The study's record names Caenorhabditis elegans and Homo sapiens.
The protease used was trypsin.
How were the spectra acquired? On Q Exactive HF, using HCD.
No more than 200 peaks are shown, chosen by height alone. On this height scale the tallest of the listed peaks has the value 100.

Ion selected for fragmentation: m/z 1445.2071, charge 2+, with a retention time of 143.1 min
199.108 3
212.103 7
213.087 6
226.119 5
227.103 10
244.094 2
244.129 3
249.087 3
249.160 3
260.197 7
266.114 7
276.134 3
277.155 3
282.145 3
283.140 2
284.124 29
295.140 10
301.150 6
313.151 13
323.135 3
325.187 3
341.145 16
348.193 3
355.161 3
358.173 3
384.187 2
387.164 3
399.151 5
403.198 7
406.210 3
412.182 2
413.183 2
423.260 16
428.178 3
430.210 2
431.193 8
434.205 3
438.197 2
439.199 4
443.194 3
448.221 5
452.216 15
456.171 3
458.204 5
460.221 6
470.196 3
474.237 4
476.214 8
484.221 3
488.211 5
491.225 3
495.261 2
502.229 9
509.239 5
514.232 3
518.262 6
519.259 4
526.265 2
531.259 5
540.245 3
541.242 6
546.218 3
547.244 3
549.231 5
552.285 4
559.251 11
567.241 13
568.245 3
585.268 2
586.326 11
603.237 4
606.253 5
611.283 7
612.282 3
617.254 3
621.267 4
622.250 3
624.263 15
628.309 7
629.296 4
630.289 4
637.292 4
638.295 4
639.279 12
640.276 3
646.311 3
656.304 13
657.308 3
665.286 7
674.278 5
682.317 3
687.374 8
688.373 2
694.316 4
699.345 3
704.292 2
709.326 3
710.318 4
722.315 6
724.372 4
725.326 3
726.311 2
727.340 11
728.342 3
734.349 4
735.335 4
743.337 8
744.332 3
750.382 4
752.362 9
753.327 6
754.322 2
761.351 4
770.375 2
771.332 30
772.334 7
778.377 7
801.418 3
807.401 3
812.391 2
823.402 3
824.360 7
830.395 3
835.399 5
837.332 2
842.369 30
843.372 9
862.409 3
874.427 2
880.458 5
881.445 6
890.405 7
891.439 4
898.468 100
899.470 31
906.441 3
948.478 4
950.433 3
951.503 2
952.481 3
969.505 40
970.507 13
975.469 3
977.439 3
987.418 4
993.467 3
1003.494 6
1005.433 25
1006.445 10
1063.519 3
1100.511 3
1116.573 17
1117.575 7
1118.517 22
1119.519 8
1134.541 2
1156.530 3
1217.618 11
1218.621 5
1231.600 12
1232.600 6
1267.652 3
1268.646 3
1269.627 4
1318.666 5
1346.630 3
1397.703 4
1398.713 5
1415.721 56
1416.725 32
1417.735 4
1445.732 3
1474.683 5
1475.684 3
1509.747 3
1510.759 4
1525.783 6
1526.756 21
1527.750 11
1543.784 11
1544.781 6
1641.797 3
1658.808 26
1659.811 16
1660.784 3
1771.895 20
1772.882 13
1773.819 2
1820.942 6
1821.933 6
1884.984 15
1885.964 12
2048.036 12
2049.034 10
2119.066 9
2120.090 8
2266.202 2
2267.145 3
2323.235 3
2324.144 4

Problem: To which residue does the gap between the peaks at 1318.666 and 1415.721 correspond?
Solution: The spacing of 97.055 matches proline (P), whose residue mass is 97.053.

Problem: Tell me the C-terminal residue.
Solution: K (lysine).

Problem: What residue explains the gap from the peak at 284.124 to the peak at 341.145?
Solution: Here the gap is 57.021, a match for glycine (G) with its residue mass of 57.021.

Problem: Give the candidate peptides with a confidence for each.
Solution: DPAGPEGFAYLIDQPTTFAPNTYYLK (prob. 99%)

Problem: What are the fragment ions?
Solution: 898.468 y_7 | 1415.721 y_12 | 969.505 y_8 | 1416.725 y_12 13C | 899.470 y_7 13C | 842.369 b_9 | 771.332 b_8 | 284.124 b_3 | 1658.808 y_14 | 1005.433 b_10 | 1118.517 b_11 | 1526.756 y_13-NH3 | 1771.895 y_15 | 1116.573 y_9 | 341.145 b_4 | 1659.811 y_14 13C | 423.260 y_3 | 1884.984 y_16 | 452.216 internal-PAGPE | 624.263 b_7 | 567.241 b_6 | 970.507 y_8 13C | 313.151 a_4 | 1231.600 b_12 | 2048.036 y_17 | 639.279 internal-PNTYY | 1543.784 y_13 | 586.326 y_4 | 1527.750 y_13-NH3 13C | 1217.618 y_10 | 2049.034 y_17 13C | 227.103 internal-PE | 1006.445 b_10 13C | 2119.066 y_18 | 502.229 internal-PEGFA | 843.372 b_9 13C | 752.362 internal-PNTYYL | 431.193 internal-PEGF | 743.337 a_8 | 687.374 y_5 | 1119.519 b_11 13C | 476.214 internal-PNTY | 260.197 y_2 | 212.103 internal-PN | 772.334 b_8 13C | 266.114 b_3-H2O | 824.360 b_9-H2O | 1117.575 y_9 13C | 753.327 b_8-H2O | 881.445 y_7-NH3 | 213.087 b_2 | 1544.781 y_13 13C | 518.262 internal-PTTFA | 1525.783 y_13-H2O | 1232.600 b_12 13C | 1474.683 b_14 | 509.239 internal-PAGPEG | 1218.621 y_10 13C | 226.119 internal-QP | 880.458 y_7-H2O | 549.231 b_6-H2O | 1398.713 y_12-H2O 13C | 606.253 b_7-H2O | 1318.666 y_11 | 1397.703 y_12-H2O | 987.418 b_10-H2O | 1417.735 y_12 13C2 | 439.199 internal-GFAY | 1100.511 b_11-H2O | 977.439 a_10 | 199.108 internal-PT | 276.134 internal-GFA | 952.481 y_8-NH3 | 348.193 internal-AYL | 1475.684 b_14 13C | 1346.630 b_13 | 640.276 internal-PNTYY 13C | 801.418 y_6 | 249.160 internal-YL-CO | 355.161 internal-AGPE | 323.135 b_4-H2O | 277.155 internal-YL | 568.245 b_6 13C | 951.503 y_8-H2O | 438.197 b_5 | 384.187 internal-APNT | 283.140 internal-APN | 688.373 y_5 13C | 430.210 internal-FAPN | 495.261 internal-FAYL | 244.094 internal-DQ

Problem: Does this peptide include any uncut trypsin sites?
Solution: No missed sites.